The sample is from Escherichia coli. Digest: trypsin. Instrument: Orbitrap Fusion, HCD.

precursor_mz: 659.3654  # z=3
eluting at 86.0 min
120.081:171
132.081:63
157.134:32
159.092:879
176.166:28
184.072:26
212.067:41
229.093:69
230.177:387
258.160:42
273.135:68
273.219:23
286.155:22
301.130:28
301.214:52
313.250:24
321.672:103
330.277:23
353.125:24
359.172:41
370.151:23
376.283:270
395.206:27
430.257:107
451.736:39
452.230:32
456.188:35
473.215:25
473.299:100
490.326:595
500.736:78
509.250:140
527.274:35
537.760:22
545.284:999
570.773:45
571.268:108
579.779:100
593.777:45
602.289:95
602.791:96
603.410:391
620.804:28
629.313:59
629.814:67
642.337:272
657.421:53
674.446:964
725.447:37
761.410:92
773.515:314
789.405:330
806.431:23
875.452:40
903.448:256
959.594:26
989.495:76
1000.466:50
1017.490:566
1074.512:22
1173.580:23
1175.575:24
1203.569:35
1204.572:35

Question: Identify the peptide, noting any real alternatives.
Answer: [+229.1629]-AEDPFNNWVALNK[+229.1629] 99%

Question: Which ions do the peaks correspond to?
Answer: 120.081 [imm. F] | 159.092 [imm. W] | 229.093 [int NN] | 258.160 [int WV-CO] | 273.135 [int NW-CO] | 273.219 [a1] | 286.155 [int WV] | 301.130 [int NW] | 301.214 [b1] | 359.172 [int PFN] | 376.283 [y1] | 430.257 [b2] | 473.299 [y2-NH3] | 490.326 [y2] | 527.274 [b3-H2O] | 545.284 [b3] | 603.410 [y3] | 642.337 [b4] | 657.421 [y4-NH3] | 674.446 [y4] | 761.410 [a5] | 773.515 [y5] | 789.405 [b5] | 875.452 [a6] | 903.448 [b6] | 959.594 [y6] | 989.495 [a7] | 1000.466 [b7-NH3] | 1017.490 [b7] | 1175.575 [a8] | 1203.569 [b8] | 1204.572 [b8 isotope]